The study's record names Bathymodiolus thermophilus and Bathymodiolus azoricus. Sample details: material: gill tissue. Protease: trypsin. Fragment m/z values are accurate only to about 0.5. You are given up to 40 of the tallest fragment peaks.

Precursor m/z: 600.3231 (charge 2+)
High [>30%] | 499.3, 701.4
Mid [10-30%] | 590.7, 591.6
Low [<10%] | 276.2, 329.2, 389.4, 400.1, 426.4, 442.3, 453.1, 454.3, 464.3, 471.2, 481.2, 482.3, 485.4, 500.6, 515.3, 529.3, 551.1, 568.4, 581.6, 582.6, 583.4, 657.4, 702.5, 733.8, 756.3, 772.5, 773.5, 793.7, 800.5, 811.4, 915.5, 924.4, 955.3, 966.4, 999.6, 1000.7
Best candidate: GLNDVPSQITR [high]
PTMs: none
Calculated monoisotopic mass: 1198.6306 Da
Mass error: +0.9 ppm
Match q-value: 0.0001
Residues whose order the peaks leave open: G1-L2, P6-Q8, T10-R11
Labelled peaks: 276.2 y2, 389.4 y3, 701.4 y6, 800.5 y7, 915.5 y8, 515.3 y9++, 400.1 b4, 499.3 b5, 811.4 b8, 924.4 b9, 481.2 b5-H2O, 482.3 b5-NH3, 702.5 y6 iso1